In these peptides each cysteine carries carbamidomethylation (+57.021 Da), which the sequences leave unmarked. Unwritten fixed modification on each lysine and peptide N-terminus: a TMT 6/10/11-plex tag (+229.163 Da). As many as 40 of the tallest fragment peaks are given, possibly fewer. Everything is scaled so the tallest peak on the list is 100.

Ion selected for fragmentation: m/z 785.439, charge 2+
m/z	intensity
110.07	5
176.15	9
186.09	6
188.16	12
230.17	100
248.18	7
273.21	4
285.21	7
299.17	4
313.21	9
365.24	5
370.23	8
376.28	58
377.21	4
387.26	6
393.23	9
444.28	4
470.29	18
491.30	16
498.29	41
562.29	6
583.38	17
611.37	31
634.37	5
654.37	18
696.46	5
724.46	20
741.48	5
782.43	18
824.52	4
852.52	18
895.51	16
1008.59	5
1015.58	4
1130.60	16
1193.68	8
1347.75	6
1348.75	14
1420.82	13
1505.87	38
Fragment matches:
230.17	whole tag
299.17	int(GQI)
370.23	b2-64
376.28	y1
377.21	b1
491.30	y2
498.29	b3-64
562.29	b3
611.37	b4-64
654.37	y3
724.46	b5-64
782.43	y4
852.52	b6-64
895.51	y5
1008.59	y6
1015.58	b7-64
1130.60	b8-64
1193.68	y8
Sequences that fit: {"M(ox)GQIIQYDK": "near certain, 99%"}
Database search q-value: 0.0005
Protein match: Probable E3 ubiquitin-protein ligase HERC4 (HERC4, Q5GLZ8)
Protein positions: 607-615
Species: Homo sapiens
Neutral mass: 1568.863 Da
Residues whose order the peaks leave open: G2-Q3

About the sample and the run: Sampled organism(s): Homo sapiens. Sample details: material: secretome (cell culture supernatant). Peptides were produced with trypsin as the protease. Mass spectrometer used: Q Exactive.